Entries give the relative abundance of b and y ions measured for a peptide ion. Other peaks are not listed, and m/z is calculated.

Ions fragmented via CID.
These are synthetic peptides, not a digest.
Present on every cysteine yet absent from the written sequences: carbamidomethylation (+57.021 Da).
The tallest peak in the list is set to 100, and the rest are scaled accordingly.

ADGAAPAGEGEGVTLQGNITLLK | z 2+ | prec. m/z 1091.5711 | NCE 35
373.281(2%) [y3]
386.167(2%) [b5]
474.329(3%) [y4]
554.257(3%) [b7]
587.413(1%) [y5]
701.456(3%) [y6]
721.914(4%) [y14++]
740.321(6%) [b9]
758.477(15%) [y7]
886.536(15%) [y8]
898.991(100%) [y18++]
926.385(6%) [b11]
934.510(24%) [y19++]
983.406(2%) [b12]
998.539(7%) [y21++]
999.620(9%) [y9]
1082.475(8%) [b13]
1100.667(26%) [y10]
1183.523(5%) [b14]
1199.736(3%) [y11]
1256.757(18%) [y12]
1296.607(6%) [b15]
1385.800(3%) [y13]
1424.665(10%) [b16]
1442.821(22%) [y14]
1481.687(2%) [b17]
1571.864(4%) [y15]
1595.730(2%) [b18]
1628.885(13%) [y16]
1699.922(2%) [y17]
1708.814(6%) [b19]
1796.975(22%) [y18]
1809.861(2%) [b20]
1922.945(3%) [b21]

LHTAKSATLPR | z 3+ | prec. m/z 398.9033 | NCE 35
136.589(2%) [y2++]
175.119(2%) [y1]
251.150(28%) [b2]
272.172(10%) [y2]
276.169(2%) [b5++]
319.685(2%) [b6++]
322.690(3%) [y6++]
352.198(3%) [b3]
355.203(44%) [b7++]
385.256(13%) [y3]
405.727(3%) [b8++]
422.256(7%) [y8++]
423.235(3%) [b4]
462.269(2%) [b9++]
472.780(100%) [y9++]
486.303(21%) [y4]
541.309(9%) [y10++]
551.330(7%) [b5]
557.341(6%) [y5]
644.373(8%) [y6]

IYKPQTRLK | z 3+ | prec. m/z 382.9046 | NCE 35
147.113(1%) [y1]
277.155(3%) [b2]
371.732(8%) [y6++]
435.780(30%) [y7++]
500.801(2%) [b8++]
517.346(100%) [y4]
742.457(5%) [y6]

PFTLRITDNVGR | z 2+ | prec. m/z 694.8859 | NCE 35
245.128(1%) [b2]
331.209(1%) [y3]
346.176(2%) [b3]
445.252(90%) [y4]
522.301(2%) [y9++]
529.785(4%) [b9++]
560.279(2%) [y5]
572.825(2%) [y10++]
579.319(1%) [b10++]
607.830(4%) [b11++]
615.361(6%) [b5]
646.359(2%) [y11++]
661.326(6%) [y6]
728.445(2%) [b6]
774.410(10%) [y7]
829.493(2%) [b7]
944.520(100%) [b8]
1058.563(4%) [b9]
1157.631(3%) [b10]
1214.653(6%) [b11]

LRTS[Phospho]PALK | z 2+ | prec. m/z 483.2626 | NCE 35
147.113(6%) [y1]
214.647(5%) [y4++]
260.197(11%) [y2]
269.623(2%) [b4++]
270.192(7%) [b2]
298.146(2%) [y5++]
318.149(1%) [b5++]
331.234(3%) [y3]
353.668(3%) [b6++]
371.240(5%) [b3]
410.210(8%) [b7++]
426.721(22%) [y7++]
428.287(100%) [y4]
538.238(22%) [b4]
595.285(6%) [y5]
635.291(2%) [b5]
696.333(6%) [y6]
706.328(16%) [b6]
819.412(27%) [b7]

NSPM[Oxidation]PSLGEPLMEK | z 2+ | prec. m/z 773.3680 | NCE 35
446.170(2%) [b4]
617.333(7%) [y5]
672.831(100%) [y12++]
716.347(5%) [y13++]
743.339(3%) [b7]
746.375(2%) [y6]
803.397(7%) [y7]
916.481(2%) [y8]
929.403(3%) [b9]
1003.513(2%) [y9]
1100.566(21%) [y10]
1344.654(1%) [y12]
1399.623(2%) [b13]

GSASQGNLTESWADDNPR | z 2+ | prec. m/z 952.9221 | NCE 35
272.172(6%) [y2]
303.130(1%) [b4]
386.215(30%) [y3]
431.188(5%) [b5]
488.210(3%) [b6]
501.242(30%) [y4]
545.233(4%) [y9++]
595.757(5%) [y10++]
602.253(5%) [b7]
616.269(45%) [y5]
652.299(2%) [y11++]
687.306(71%) [y6]
709.321(2%) [y12++]
715.337(17%) [b8]
737.831(3%) [y13++]
801.861(8%) [y14++]
816.385(11%) [b9]
845.377(34%) [y15++]
873.385(47%) [y7]
880.895(13%) [y16++]
924.411(9%) [y17++]
945.427(4%) [b10]
960.417(46%) [y8]
1032.459(8%) [b11]
1089.460(49%) [y9]
1190.507(100%) [y10]
1218.539(15%) [b12]
1289.576(12%) [b13]
1303.591(24%) [y11]
1404.603(14%) [b14]
1417.634(15%) [y12]
1474.656(40%) [y13]
1519.630(16%) [b15]
1602.714(4%) [y14]
1633.672(17%) [b16]
1730.725(1%) [b17]

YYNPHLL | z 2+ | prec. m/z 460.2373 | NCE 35
245.186(3%) [y2]
327.134(59%) [b2]
378.706(1%) [y6++]
382.245(35%) [y3]
394.690(13%) [b6++]
441.177(19%) [b3]
479.298(37%) [y4]
593.341(100%) [y5]
675.289(4%) [b5]
756.404(12%) [y6]
788.373(4%) [b6]

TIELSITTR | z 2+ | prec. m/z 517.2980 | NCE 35
175.119(5%) [y1]
215.139(29%) [b2]
276.167(6%) [y2]
344.182(15%) [b3]
377.214(17%) [y3]
410.232(4%) [y7++]
457.266(16%) [b4]
466.774(3%) [y8++]
490.298(17%) [y4]
544.298(6%) [b5]
577.330(34%) [y5]
657.382(3%) [b6]
690.414(26%) [y6]
758.429(3%) [b7]
819.457(100%) [y7]
859.477(2%) [b8]

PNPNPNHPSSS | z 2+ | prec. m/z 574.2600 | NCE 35
212.103(28%) [b2]
309.156(3%) [b3]
377.167(25%) [y4]
423.199(12%) [b4]
434.707(2%) [b8++]
468.712(44%) [y9++]
478.223(9%) [b9++]
514.226(7%) [y5]
520.251(2%) [b5]
521.739(25%) [b10++]
525.734(14%) [y10++]
628.269(2%) [y6]
634.294(3%) [b6]
725.321(28%) [y7]
771.353(27%) [b7]
839.364(3%) [y8]
868.406(2%) [b8]
936.417(100%) [y9]
955.438(1%) [b9]

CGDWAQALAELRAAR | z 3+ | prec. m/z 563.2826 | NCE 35
175.119(2%) [y1]
218.059(6%) [b2]
293.693(11%) [y5++]
317.193(1%) [y3]
333.086(30%) [b3]
358.214(5%) [y6++]
393.733(15%) [y7++]
450.275(20%) [y8++]
473.294(4%) [y4]
485.793(45%) [y9++]
519.166(9%) [b4]
549.823(73%) [y10++]
585.341(100%) [y11++]
586.378(60%) [y5]
590.203(7%) [b5]
678.381(70%) [y12++]
718.261(5%) [b6]
721.846(2%) [b13++]
735.894(49%) [y13++]
757.364(2%) [b14++]
764.405(34%) [y14++]
789.298(1%) [b7]

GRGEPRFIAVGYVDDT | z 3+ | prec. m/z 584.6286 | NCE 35
235.092(3%) [y2]
350.119(4%) [y3]
400.194(13%) [b4]
400.712(3%) [b7++]
449.188(9%) [y4]
457.254(10%) [b8++]
492.772(18%) [b9++]
497.247(1%) [b5]
542.307(23%) [b10++]
570.817(5%) [b11++]
652.349(41%) [b12++]
653.348(48%) [b6]
669.273(7%) [y6]
701.883(100%) [b13++]
759.397(70%) [b14++]
768.341(6%) [y7]
769.878(2%) [y14++]
816.910(55%) [b15++]
839.378(2%) [y8]
984.537(1%) [b9]

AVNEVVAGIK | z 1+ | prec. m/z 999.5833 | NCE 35
285.156(2%) [b3]
317.218(12%) [y3]
388.255(70%) [y4]
414.198(28%) [b4]
487.324(68%) [y5]
513.267(44%) [b5]
586.392(38%) [y6]
612.335(33%) [b6]
683.372(37%) [b7]
715.435(11%) [y7]
740.394(100%) [b8]
829.478(25%) [y8]
853.478(52%) [b9]
928.546(3%) [y9]